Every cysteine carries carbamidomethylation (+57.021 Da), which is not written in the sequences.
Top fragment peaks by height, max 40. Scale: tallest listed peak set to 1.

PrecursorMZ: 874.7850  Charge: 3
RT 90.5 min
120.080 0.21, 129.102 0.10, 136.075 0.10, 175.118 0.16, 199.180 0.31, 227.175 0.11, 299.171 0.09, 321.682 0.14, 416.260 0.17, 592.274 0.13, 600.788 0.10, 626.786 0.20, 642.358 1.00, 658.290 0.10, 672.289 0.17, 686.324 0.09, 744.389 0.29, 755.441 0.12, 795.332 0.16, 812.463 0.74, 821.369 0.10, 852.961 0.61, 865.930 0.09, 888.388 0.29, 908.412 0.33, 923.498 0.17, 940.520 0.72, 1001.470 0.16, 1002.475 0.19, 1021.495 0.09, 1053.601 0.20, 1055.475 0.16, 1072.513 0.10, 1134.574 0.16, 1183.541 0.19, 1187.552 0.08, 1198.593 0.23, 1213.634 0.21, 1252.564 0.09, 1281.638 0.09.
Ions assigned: y6 = 642.358, y8 = 812.463, y9 = 940.520, a2 = 199.180, y22^2+ = 1198.593, F immonium = 120.080, y11 = 1213.634, y10 = 1053.601, y9-NH3 = 923.498, y4 = 416.260, b11 = 1134.574, y1 = 175.118, y6^2+ = 321.682, y7 = 755.441, b2 = 227.175, internal IQG = 299.171, b12 = 1281.638, b10 = 1021.495
Top hit: ILPADSEHSAIFQCIQGLPEGALR, near certain, 99%
Mods: only the fixed ones; Chemical formula: C115H184N32O36S; Mass error: +2.3 ppm; Explained intensity: 56%; Bond coverage: 12 of 23; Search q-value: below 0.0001; Source protein: 1-deoxy-D-xylulose-5-phosphate reductoisomerase (KIW84_041834, A0A9D4XDR1); Location: 222-245; Precursor neutral mass: 2621.333 Da; Order taken from the database: P3-A10, P19-E20, G21-L23

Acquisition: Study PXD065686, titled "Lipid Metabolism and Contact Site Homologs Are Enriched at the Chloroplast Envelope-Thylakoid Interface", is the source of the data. Source organism: Lathyrus oleraceus. Conditions of this sample: material: chloroplast membrane fraction; extract: sucrose gradient membrane fraction, in-gel tryptic digest. The protease here was trypsin. Measurements were performed with Orbitrap Eclipse as the instrument.